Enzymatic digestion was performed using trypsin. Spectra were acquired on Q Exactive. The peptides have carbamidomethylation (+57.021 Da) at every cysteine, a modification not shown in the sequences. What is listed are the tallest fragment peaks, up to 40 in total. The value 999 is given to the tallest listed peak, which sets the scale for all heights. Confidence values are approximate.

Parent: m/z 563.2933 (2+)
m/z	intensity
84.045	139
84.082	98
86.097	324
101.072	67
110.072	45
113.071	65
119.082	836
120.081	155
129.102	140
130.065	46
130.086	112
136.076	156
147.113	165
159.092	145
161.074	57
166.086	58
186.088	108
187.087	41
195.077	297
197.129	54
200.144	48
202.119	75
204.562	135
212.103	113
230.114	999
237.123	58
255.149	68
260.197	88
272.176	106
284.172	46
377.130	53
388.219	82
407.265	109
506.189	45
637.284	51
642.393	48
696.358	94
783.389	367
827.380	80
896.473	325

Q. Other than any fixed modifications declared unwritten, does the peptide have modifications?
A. The answer is no.

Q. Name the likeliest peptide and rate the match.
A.
* TQISSSDFLK 99%

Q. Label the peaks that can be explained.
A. 147.113 = y1+, 260.197 = y2+, 407.265 = y3+, 696.358 = y6+, 783.389 = y7+, 896.473 = y8+, 230.114 = b2+, 129.102 = y1-H2O+, 130.086 = y1-NH3+, 212.103 = b2-H2O+, 202.119 = a2+, 377.130 = int. SSSD, 84.045 = immonium Q-NH3, 84.082 = immonium K-NH3, 86.097 = immonium L/I, 101.072 = immonium Q, 120.081 = immonium F

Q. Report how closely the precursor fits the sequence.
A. The m/z should be 563.2930 in theory, so the error is +0.6 ppm.

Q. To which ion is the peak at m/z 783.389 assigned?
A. Assignment for m/z 783.389: y7+, i.e. the last 7 residues (SSSDFLK), charge 1+.

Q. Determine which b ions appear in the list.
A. b2.